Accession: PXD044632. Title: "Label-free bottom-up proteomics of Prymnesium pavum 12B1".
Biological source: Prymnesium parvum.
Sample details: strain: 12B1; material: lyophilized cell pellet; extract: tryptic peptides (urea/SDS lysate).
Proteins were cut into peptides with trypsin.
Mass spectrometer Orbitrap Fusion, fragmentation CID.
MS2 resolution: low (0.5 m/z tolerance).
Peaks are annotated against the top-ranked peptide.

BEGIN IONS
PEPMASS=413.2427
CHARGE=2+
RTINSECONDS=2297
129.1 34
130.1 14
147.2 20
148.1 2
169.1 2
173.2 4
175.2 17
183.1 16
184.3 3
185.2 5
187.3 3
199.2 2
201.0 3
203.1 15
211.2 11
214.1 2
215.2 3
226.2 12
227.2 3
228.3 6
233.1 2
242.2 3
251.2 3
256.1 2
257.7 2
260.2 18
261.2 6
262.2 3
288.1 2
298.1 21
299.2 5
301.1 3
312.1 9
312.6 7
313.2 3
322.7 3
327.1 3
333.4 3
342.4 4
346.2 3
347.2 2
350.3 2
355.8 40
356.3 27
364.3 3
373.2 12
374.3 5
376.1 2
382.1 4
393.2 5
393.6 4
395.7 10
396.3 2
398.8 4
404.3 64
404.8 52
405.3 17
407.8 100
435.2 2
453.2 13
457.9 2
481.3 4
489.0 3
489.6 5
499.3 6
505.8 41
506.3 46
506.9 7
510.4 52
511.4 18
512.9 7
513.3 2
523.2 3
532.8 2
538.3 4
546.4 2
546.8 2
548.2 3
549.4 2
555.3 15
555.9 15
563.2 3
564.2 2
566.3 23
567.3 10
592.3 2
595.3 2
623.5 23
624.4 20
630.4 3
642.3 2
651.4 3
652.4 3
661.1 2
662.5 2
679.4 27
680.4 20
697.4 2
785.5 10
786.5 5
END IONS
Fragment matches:
y1 +K	147.2
y2 +L	260.2
y3 +I	373.2
y4 +H	510.4
y5 +I	623.5
y5++	312.1
y6++ +S	355.8
b2 +DS	203.1
b4 +IH	453.2
b5 +I	566.3
b6 +L	679.4
y1-H2O	129.1
y2-H2O	242.2
b2-H2O	185.2
b3-H2O	298.1
b4-H2O	435.2
a2	175.2
precursor-H2O++	404.3
y4 isotope	511.4
b5 isotope	567.3
Ranking:
1. DSIHILK | 99%
Modified residues: none
Theoretical neutral mass: 824.4756 Da
Error: -5.8 ppm
Share of listed intensity explained: 40%
Cleavages seen: 6 of 6
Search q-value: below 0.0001
Observed mass: 824.471 Da